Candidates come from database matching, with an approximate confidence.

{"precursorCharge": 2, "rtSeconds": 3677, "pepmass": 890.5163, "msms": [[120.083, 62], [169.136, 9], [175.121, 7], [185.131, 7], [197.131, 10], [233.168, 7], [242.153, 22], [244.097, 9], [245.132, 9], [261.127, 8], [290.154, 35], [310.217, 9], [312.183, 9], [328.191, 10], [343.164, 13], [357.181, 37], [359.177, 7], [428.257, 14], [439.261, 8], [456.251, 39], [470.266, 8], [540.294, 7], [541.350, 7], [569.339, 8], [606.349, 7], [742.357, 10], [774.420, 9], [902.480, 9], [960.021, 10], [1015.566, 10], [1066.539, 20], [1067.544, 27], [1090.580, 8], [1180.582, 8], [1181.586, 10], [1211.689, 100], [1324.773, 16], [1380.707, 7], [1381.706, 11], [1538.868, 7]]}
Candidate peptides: {"IQDVLPVLQSVVEQGR": "secure, 99%"}
Mods: none; Measured neutral mass: 1779.018 Da; Order taken from the database: I1-Q2, P6-V7, S10-G15
Annotation:
mz,ion
175.12,y1
774.42,y7
902.48,y8
1015.57,y9
1211.69,y11
606.35,y11++
1324.77,y12
1538.87,y14
242.15,b2
357.18,b3
456.25,b4
569.34,b5
428.26,a4
169.14,PV-CO internal
197.13,PV internal
244.10,QD internal
310.22,VLP internal
328.19,DVL internal
343.16,QDV internal

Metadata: Recorded for this sample: material: bacterial cells; medium: meat simulation medium; time: exponential growth phase. Digestion of the proteins employed trypsin. Run on Q Exactive HF-X, fragmented with HCD.